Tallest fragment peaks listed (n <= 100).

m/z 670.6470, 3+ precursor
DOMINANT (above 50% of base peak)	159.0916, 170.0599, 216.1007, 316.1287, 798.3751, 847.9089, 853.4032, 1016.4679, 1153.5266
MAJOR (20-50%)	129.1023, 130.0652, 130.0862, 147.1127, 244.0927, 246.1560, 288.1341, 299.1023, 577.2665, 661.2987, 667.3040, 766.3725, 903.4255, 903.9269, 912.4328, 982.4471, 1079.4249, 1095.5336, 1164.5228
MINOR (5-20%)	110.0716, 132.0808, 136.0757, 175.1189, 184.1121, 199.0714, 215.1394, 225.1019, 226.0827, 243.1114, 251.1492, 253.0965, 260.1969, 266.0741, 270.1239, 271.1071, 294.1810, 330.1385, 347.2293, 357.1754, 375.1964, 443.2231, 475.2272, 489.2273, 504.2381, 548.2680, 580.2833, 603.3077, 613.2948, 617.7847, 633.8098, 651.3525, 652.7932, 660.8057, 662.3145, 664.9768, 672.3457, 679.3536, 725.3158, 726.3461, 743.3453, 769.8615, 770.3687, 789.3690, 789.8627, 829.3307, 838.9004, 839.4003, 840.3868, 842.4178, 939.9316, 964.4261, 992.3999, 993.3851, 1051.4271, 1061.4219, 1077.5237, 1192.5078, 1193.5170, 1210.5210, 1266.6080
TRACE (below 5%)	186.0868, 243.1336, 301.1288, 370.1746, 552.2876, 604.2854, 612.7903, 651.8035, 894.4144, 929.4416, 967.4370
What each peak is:
175.1189 → y1
246.1560 → y2
375.1964 → y3
504.2381 → y4
667.3040 → y5
766.3725 → y6
853.4032 → y7
1016.4679 → y8
1153.5266 → y9
577.2665 → y9(2+)
1266.6080 → y10
633.8098 → y10(2+)
726.3461 → y12(2+)
769.8615 → y13(2+)
798.3751 → y14(2+)
847.9089 → y15(2+)
912.4328 → y16(2+)
316.1287 → b2
789.3690 → y14-H2O(2+)
789.8627 → y14-NH3(2+)
838.9004 → y15-H2O(2+)
903.4255 → y16-H2O(2+)
839.4003 → b8-H2O
840.3868 → b8-NH3
489.2273 → b9-NH3(2+)
288.1341 → a2
664.9768 → parent-NH3(3+)
186.0868 → internal GQ
251.1492 → internal LH
301.1288 → internal HY
330.1385 → internal GSGQ
110.0716 → H immonium
136.0757 → Y immonium
159.0916 → W immonium
770.3687 → y13(2+) isotope
903.9269 → y16-H2O(2+) isotope
Proposed sequence: WEVGSGQLHYSVYEEAR - 99%
Elemental formula: C90H128N24O29
Theoretical neutral mass: 2008.9279 Da
Protein match: Protocadherin alpha-10 (PCDHA10, Q9Y5I2)
Species: Homo sapiens
Order not shown by the fragments: G6-Q7

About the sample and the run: The origin of the sample is Homo sapiens. Frag. method: HCD.